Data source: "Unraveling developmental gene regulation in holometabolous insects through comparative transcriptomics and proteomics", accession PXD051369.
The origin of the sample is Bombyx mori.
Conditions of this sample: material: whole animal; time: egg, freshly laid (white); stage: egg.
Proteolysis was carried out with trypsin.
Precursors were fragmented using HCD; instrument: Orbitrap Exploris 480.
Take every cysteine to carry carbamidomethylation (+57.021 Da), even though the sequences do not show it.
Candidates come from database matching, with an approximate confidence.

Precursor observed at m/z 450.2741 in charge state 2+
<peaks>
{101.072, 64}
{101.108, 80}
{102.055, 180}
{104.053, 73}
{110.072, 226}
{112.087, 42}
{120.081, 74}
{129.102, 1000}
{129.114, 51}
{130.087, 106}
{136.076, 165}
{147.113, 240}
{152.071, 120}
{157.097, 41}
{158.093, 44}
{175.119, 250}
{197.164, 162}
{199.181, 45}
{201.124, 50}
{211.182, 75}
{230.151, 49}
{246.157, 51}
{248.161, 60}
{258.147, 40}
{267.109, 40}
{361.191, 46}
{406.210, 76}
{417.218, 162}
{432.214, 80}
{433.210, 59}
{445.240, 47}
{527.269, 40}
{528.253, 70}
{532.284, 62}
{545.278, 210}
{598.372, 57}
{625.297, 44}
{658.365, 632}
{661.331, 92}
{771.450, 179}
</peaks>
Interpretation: KILQGGGAR (confident, 99%)
Modified residues: none | Elemental formula: C38H70N14O11 | Calculated mass: 898.5348 Da | Explained intensity: 35% | Cleavages seen: 6 of 8 | Observed mass: 898.534 Da | Order not fixed by the main ion series: none
Fragment assignments: 101.072 = immonium Q, 101.108 = a1, 112.087 = immonium R-NH3, 129.114 = immonium R, 158.093 = y1-NH3, 175.119 = y1, 246.157 = y2, 417.218 = y5, 528.253 = y6-NH3, 545.278 = y6, 658.365 = y7, 771.450 = y8